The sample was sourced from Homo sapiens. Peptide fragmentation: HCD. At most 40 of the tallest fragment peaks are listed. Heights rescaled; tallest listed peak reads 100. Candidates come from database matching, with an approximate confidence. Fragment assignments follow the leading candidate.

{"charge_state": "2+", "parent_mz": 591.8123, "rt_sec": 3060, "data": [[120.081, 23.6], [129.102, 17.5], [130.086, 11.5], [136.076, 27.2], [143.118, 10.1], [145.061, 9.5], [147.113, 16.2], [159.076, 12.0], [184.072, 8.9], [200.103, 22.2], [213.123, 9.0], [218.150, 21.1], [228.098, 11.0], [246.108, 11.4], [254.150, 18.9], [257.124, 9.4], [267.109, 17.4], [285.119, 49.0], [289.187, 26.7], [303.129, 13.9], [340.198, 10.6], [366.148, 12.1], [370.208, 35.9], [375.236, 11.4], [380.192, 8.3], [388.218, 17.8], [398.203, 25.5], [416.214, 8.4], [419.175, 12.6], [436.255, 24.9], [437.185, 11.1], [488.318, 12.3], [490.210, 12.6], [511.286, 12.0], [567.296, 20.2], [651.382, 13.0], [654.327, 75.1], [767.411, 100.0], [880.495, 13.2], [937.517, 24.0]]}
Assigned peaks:
- 147.113: y(1)
- 218.150: y(2)
- 289.187: y(3)
- 436.255: y(4)
- 567.296: y(5)
- 654.327: y(6)
- 767.411: y(7)
- 880.495: y(8)
- 937.517: y(9)
- 145.061: b(2)
- 246.108: b(3)
- 303.129: b(4)
- 416.214: b(5)
- 129.102: y(1)-H2O
- 130.086: y(1)-NH3
- 228.098: b(3)-H2O
- 285.119: b(4)-H2O
- 398.203: b(5)-H2O
- 511.286: b(6)-H2O
- 388.218: a(5)
- 159.076: internal GT
- 366.148: internal SMF
- 437.185: internal SMFA
- 120.081: imm(F)
Proposed sequence: SGTGILSMFAAK
Certainty: confident
Alternative assignments: none close
Formula: C52H87N13O16S
Calculated mass: 1181.6114 Da
Mass error: -1.2 ppm
Protein match: Protein arginine N-methyltransferase 8 (PRMT8, Q9NR22)
Protein's organism: Homo sapiens
Precursor neutral mass: 1181.610 Da
Residues the ladder does not order: S1-G2